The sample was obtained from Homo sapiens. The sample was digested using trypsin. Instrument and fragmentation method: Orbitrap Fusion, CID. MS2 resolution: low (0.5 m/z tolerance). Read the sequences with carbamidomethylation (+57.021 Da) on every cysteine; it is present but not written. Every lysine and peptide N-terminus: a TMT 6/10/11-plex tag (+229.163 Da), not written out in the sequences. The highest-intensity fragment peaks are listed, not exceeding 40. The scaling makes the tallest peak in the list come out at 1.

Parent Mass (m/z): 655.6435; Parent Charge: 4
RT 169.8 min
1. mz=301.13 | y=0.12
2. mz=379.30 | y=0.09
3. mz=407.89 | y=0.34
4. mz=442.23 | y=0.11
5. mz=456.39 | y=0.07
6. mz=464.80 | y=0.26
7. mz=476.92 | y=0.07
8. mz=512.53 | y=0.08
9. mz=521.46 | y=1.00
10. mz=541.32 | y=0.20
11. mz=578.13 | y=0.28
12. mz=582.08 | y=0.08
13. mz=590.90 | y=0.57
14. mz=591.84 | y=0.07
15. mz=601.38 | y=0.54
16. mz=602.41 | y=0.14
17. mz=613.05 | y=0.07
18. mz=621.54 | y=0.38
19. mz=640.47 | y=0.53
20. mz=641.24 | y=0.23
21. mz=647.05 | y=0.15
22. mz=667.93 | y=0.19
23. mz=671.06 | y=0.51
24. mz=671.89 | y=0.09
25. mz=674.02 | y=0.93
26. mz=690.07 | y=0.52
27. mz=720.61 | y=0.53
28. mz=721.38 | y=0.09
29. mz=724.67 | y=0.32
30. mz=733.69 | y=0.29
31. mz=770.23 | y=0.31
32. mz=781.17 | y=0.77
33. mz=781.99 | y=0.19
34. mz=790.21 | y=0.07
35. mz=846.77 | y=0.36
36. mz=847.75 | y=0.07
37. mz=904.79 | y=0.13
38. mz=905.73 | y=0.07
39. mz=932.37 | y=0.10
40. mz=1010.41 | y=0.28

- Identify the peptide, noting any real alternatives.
  IVPLENGEVVVSLINGRPGAK
Match probability: 99%
Also possible: none found

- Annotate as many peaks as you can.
  601.38 is y4, 301.13 is y4^2, 379.30 is y5^2, 407.89 is y6^2, 464.80 is y7^2, 578.13 is y9^2, 621.54 is y10^2, 671.06 is y11^2, 720.61 is y12^2, 770.23 is y13^2, 442.23 is b2, 476.92 is b7^2, 541.32 is b8^2, 640.47 is b10^2, 690.07 is b11^2, 733.69 is b12^2, 790.21 is b13^2, 846.77 is b14^2, 932.37 is b16^2, 1010.41 is b17^2, 724.67 is b12-H2O^2, 781.17 is b13-H2O^2, 521.46 is y8^2 or b3-H2O, 602.41 is y4 M+1

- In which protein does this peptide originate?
  Laminin subunit alpha-3 (LAMA3, Q16787), residues 221 to 241.

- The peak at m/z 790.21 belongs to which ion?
  The annotation at m/z 790.21 is b13^2, which stands for the first 13 residues (IVPLENGEVVVSL), charge 2+.

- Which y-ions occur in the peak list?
  y4, y5, y6, y7, y9, y10, y11, y12 and y13.

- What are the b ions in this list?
  b2, b7, b8, b10, b11, b12, b13, b14, b16 and b17.